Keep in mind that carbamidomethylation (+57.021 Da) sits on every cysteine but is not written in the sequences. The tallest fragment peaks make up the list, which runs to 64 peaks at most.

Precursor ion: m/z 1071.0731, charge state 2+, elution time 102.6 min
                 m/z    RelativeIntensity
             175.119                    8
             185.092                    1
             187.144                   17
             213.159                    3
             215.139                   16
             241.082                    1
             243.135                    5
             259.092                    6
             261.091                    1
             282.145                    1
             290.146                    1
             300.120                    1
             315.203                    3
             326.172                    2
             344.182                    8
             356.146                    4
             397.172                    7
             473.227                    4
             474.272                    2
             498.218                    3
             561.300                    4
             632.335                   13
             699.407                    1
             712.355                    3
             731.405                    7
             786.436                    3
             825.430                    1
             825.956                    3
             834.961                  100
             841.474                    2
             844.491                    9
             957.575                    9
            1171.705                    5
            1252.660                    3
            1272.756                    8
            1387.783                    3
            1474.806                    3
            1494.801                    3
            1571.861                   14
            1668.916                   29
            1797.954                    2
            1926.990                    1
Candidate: TLEEPPSDTTIILVASAIDR (50%); alternatively TLEEPPSDTTLILVASAIDR (50%)
Measured neutral mass: 2140.132 Da
Peak labels, assuming the first: 175.119 y1 | 185.092 int(PS) | 187.144 a2 | 213.159 int(LV) | 215.139 b2 | 241.082 int(EE-H2O) | 243.135 int(LE) | 259.092 int(EE) | 282.145 int(PPS) | 290.146 y2 | 300.120 int(PSD) | 326.172 b3-H2O | 344.182 b3 | 356.146 int(EEP) | 397.172 int(PPSD) | 473.227 b4 | 474.272 y4 | 498.218 int(PPSDT) | 561.300 y5 | 632.335 y6 | 731.405 y7 | 786.436 y15++ | 825.956 y16-H2O++ | 834.961 y16++ | 844.491 y8 | 957.575 y9 | 1171.705 y11 | 1272.756 y12 | 1387.783 y13 | 1474.806 y14 | 1571.861 y15 | 1668.916 y16 | 1797.954 y17 | 1926.990 y18

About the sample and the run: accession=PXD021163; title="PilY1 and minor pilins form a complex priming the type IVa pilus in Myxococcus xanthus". Taxonomy: Myxococcus xanthus DK 1622. Recorded for this sample: strain: DK1622 derivative. Enzymatic digestion was performed using trypsin. The mass spectrometer was Q Exactive.